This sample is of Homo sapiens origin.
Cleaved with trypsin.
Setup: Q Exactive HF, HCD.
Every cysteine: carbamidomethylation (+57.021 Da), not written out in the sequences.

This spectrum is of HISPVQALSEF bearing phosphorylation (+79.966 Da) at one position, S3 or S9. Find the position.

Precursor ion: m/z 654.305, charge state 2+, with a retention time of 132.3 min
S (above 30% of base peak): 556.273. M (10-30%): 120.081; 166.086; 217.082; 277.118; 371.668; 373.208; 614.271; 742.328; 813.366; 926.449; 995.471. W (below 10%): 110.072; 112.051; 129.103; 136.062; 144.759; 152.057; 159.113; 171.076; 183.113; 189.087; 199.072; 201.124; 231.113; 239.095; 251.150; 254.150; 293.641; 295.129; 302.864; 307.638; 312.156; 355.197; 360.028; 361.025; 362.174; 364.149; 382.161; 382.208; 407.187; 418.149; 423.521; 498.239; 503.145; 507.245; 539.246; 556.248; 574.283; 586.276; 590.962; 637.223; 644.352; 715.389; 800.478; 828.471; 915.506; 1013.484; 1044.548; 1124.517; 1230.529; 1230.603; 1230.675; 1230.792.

Agreement with b6 at 742.328, b7 at 813.366 and b8 at 926.449 is found for S3 but not for S9. S3 is the modified position, so the peptide reads HIS[Phospho]PVQALSEF.

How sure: 0.99
Annotation:
immonium H 110.07
immonium F 120.08
y1 166.09
int LS-18 183.11
int SE-28 189.09
int SE-18 199.07
int LS 201.12
int SE 217.08
b2 251.15
y2-18 277.12
y2 295.13
b5^2 307.64
y3-18 364.15
b6^2 371.67
y3 382.16
b7^2 407.19
b3 418.15
b9-18^2 498.24
b9^2 507.25
a5 586.28
b5 614.27
b6-98 644.35
b7-98 715.39
b6 742.33
b7 813.37
b8-98 828.47
b9-98 915.51
b8 926.45
b9-18 995.47
b9 1013.48
b10-98 1044.55
b10-18 1124.52